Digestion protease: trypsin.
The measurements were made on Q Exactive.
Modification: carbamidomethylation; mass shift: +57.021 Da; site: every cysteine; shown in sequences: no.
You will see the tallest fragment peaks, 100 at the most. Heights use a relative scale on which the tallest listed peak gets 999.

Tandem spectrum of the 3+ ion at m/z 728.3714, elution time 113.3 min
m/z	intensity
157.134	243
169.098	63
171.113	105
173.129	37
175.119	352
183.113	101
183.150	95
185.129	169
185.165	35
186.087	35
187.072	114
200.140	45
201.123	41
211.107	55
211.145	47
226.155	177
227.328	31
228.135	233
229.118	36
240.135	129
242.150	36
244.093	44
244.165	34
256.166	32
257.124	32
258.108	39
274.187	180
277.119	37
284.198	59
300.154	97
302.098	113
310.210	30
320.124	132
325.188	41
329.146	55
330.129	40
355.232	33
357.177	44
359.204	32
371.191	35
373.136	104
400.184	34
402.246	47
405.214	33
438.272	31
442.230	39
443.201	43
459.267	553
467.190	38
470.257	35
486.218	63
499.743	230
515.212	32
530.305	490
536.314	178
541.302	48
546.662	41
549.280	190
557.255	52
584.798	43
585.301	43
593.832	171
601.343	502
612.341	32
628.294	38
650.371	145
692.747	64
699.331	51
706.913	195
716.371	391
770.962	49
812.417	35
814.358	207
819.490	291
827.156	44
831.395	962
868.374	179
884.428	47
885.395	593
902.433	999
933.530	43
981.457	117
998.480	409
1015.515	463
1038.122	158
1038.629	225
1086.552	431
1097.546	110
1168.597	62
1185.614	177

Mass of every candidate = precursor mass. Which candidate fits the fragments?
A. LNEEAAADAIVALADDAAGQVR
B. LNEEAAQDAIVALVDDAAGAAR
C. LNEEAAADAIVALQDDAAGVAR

Choose A, LNEEAAADAIVALADDAAGQVR. Tally of matched b and y ions: 22 for A, 6 for B and 17 for C.

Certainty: almost certain, 99%
Identified fragments:
AI-CO internal 157.134
VA internal 171.113
y1 175.119
AI internal 185.129
GQ internal 186.087
AD internal 187.072
a2 200.140
b2-NH3 211.107
b2 228.135
NE internal 244.093
ALA internal 256.166
AGQ internal 257.124
AAD internal 258.108
y2 274.187
AIV internal 284.198
DAI internal 300.154
ADD internal 302.098
AAAD internal 329.146
EEA internal 330.129
AIVA internal 355.232
b3 357.177
ADAI internal 371.191
NEE internal 373.136
y3 402.246
y4 459.267
b4 486.218
y5 530.305
b5 557.255
y12-NH3²⁺ 584.798
y12-NH3²⁺ iso1 585.301
y6 601.343
b6 628.294
b7 699.331
y7 716.371
b8 814.358
y8 831.395
b9-NH3 868.374
y9-H2O 884.428
b9 885.395
y9 902.433
b10-NH3 981.457
b10 998.480
y10 1015.515
y11 1086.552
b11 1097.546
y12 1185.614